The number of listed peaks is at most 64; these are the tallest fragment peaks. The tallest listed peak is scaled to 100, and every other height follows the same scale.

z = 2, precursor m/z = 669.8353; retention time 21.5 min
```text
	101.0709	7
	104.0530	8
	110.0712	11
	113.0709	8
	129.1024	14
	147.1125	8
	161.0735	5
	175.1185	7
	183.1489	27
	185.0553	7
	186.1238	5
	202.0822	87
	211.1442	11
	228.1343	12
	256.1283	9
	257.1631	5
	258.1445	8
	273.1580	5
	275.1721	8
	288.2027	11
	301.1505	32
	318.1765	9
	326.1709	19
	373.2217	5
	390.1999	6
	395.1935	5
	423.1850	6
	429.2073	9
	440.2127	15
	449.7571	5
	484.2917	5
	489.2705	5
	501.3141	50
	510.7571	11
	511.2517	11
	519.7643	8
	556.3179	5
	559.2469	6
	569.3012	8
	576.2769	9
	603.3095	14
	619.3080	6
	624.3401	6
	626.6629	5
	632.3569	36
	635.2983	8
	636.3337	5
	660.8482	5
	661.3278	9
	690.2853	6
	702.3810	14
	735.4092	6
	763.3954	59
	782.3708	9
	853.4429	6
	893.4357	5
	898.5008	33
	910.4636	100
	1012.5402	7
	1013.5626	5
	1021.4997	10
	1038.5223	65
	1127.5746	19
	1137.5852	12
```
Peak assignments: {"y1": 147.1125, "y4": 501.3141, "y5": 632.3569, "y6": 763.3954, "y7": 910.4636, "y8": 1038.5223, "y8^2+": 519.7643, "y9": 1137.5852, "y9^2+": 569.3012, "b2": 202.0822, "b3": 301.1505, "b4": 429.2073, "b5": 576.2769, "y1-H2O": 129.1024, "y4-NH3": 484.2917, "y7-NH3": 893.4357, "y8-NH3": 1021.4997, "y8-H2O^2+": 510.7571, "y8-NH3^2+": 511.2517, "b2-NH3": 185.0553, "b5-NH3": 559.2469, "b6-NH3": 690.2853, "a3": 273.1580, "prec-NH3^2+": 661.3278, "int(VQ)": 228.1343, "Imm-Q": 101.0709, "Imm-M": 104.0530}
Top candidate: SNVQFMMPTRK (0.99)
Mods: none
Chemical formula: C57H95N17O16S2
Monoisotopic mass: 1337.6584 Da
Intensity explained: 64%
Bond coverage: 7 of 10
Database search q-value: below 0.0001
Source protein: GreA/GreB family elongation factor (Amuc_0531, B2UNZ9)
Location: 146-156
Organism: Akkermansia muciniphila
Precursor neutral mass: 1337.656 Da
Stretches of unproven order: S1-N2, P8-R10

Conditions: Sample: Akkermansia muciniphila ATCC BAA-835. Sample conditions: strain: MucT (ATCC BAA-835); material: cells; medium: basal medium; treatment: vehicle control; time: 12 h. The digestion used trypsin. Fragment spectra were generated by HCD and measured on Orbitrap Exploris 480.